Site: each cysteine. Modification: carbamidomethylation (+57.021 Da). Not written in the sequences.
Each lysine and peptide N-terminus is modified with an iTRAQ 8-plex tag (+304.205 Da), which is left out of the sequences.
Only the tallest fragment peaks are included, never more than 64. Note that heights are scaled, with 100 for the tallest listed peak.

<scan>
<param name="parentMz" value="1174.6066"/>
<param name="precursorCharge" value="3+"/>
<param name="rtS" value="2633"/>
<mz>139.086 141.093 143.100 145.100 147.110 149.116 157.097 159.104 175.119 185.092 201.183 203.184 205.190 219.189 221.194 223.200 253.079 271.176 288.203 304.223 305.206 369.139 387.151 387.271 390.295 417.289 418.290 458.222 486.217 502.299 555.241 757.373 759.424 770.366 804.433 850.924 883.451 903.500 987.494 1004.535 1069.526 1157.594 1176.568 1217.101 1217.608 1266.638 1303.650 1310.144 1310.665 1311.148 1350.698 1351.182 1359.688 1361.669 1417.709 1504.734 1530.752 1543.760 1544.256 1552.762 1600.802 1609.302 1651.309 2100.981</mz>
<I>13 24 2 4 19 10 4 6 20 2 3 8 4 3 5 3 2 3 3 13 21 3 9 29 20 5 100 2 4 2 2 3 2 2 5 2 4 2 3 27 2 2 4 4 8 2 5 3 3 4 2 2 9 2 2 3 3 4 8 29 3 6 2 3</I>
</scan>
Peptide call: LPSSDVSVGTTVTP[Oxidation]TGWGRPSDSASGISDVLR
How sure: 0.25
Other possibilities: LPSSDVSVGTTVTPTGW[Oxidation]GRPSDSASGISDVLR (0.15)
The doubt is over which residue is modified.
Precursor neutral mass: 3520.798 Da
Matched peaks under the best match:
- internal VG, 157.097
- y_1, 175.119
- internal PS, 185.092
- y_2-NH3, 271.176
- y_2, 288.203
- internal PSSD, 387.151
- y_3, 387.271
- a_1, 390.295
- b_1, 418.290
- internal PSSDV, 486.217
- y_4, 502.299
- y_7, 759.424
- b_5, 804.433
- b_6, 903.500
- y_19^2+, 987.494
- y_10, 1004.535
- y_24^2+, 1217.101
- y_24^2+ 13C, 1217.608
- y_25^2+, 1266.638
- y_13, 1303.650
- y_26^2+, 1310.144
- y_27-H2O^2+, 1350.698
- y_27-NH3^2+, 1351.182
- y_27^2+, 1359.688
- y_31-H2O^2+, 1543.760
- y_31-NH3^2+, 1544.256
- y_31^2+, 1552.762
- b_30-NH3^2+, 1609.302

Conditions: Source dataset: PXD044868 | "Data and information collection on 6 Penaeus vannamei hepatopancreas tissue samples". The sample was prepared from Penaeus vannamei. Sample details: material: hepatopancreas; treatment: white spot syndrome virus infection; time: 12 h post infection. Proteins were digested with trypsin. Spectrometer: Q Exactive HF.